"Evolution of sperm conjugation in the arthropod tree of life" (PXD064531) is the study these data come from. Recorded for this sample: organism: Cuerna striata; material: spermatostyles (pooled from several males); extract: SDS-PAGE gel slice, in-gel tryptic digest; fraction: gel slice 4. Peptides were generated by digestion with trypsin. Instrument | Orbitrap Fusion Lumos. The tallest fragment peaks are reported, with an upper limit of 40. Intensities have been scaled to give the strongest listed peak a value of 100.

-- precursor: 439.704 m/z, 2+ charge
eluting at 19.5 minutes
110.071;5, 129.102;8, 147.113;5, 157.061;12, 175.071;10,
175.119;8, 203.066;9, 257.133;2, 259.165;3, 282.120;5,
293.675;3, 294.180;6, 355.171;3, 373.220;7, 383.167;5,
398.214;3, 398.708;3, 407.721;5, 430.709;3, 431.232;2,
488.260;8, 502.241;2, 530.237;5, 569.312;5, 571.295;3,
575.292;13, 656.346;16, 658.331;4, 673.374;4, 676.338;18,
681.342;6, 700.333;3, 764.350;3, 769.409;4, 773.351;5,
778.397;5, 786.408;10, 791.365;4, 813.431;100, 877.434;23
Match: SDTSGHFK (high, 99%)
Mods: none; Chemical formula: C37H55N11O14; Theoretical neutral mass: 877.3930 Da; Intensity explained: 30%; Bond coverage: 6 of 7; Order not shown by the fragments: G5-H6
Peak assignments:
- y1, 147.113
- y2, 294.180
- y4, 488.260
- y5, 575.292
- y6, 676.338
- y7, 791.365
- b2, 203.066
- y1-H2O, 129.102
- y6-H2O, 658.331
- y7-H2O, 773.351
- a2, 175.071
- int(SGH), 282.120
- int(TSGH), 383.167
- imm H, 110.071